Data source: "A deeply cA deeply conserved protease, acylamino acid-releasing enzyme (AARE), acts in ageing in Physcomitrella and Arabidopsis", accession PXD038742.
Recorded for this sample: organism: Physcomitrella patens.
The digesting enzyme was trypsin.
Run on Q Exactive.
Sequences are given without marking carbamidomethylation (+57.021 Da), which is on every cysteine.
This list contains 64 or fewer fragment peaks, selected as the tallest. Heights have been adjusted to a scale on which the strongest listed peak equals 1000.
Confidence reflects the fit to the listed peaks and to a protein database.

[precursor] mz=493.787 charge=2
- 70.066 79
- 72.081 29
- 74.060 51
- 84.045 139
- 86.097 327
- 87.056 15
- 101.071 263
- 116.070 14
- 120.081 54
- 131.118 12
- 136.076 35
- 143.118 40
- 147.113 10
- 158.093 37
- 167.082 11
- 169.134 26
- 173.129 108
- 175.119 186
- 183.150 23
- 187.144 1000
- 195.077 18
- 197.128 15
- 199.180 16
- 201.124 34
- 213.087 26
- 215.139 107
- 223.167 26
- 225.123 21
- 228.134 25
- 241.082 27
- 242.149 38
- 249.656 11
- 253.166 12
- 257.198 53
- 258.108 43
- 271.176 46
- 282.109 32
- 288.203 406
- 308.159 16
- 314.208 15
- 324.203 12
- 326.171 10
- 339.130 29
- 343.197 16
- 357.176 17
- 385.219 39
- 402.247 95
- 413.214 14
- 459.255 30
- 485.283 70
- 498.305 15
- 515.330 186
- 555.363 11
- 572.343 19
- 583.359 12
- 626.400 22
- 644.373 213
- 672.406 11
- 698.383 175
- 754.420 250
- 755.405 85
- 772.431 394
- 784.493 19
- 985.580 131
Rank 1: TLQELNLR (confident)
Mods: none
Monoisotopic mass: 985.5556 Da
Bonds covered: 6 of 7
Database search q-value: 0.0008
From protein: CREG-like beta-barrel domain-containing protein (LOC112272674, A0A2K1IXC8)
Protein positions: 324-331
Measured neutral mass: 985.559 Da
Matched peaks: 74.06 a1; 84.05 Imm-E-H2O; 86.10 Imm-L/I; 87.06 Imm-N; 101.07 Imm-Q; 158.09 y1-NH3; 175.12 y1; 187.14 a2; 197.13 b2-H2O; 215.14 b2; 228.13 LN internal; 242.15 LQ internal; 249.66 y4-NH3++; 258.11 QE internal; 271.18 y2-NH3; 288.20 y2; 326.17 b3-NH3; 343.20 b3; 357.18 ELN internal; 385.22 y3-NH3; 402.25 y3; 498.31 y4-NH3; 515.33 y4; 644.37 y5; 754.42 y6-H2O; 755.41 y6-NH3; 772.43 y6